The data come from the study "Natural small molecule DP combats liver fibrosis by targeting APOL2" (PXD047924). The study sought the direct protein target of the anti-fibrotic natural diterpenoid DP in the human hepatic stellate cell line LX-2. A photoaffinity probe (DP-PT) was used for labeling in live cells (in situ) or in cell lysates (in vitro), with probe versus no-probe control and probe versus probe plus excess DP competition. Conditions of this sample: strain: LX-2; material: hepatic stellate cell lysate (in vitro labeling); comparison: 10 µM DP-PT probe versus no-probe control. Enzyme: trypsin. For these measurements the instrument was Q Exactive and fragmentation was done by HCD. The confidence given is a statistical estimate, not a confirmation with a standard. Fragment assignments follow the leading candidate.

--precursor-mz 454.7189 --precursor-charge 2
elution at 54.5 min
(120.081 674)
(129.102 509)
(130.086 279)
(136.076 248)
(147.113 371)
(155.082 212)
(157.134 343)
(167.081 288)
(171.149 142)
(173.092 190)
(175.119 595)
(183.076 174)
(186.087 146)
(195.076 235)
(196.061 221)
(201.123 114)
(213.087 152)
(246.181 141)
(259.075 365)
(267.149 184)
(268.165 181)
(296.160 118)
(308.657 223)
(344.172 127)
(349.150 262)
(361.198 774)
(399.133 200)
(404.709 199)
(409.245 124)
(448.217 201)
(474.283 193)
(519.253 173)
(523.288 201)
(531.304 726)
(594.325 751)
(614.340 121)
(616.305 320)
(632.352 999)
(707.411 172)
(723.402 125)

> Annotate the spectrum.
mz,ion
175.119,y1
361.198,y2
474.283,y3
531.304,y4
632.352,y5
344.172,y2-17
614.340,y5-18
213.087,b2-64
259.075,b2-18

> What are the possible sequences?
EM[+15.9949]TGIWR - 0.98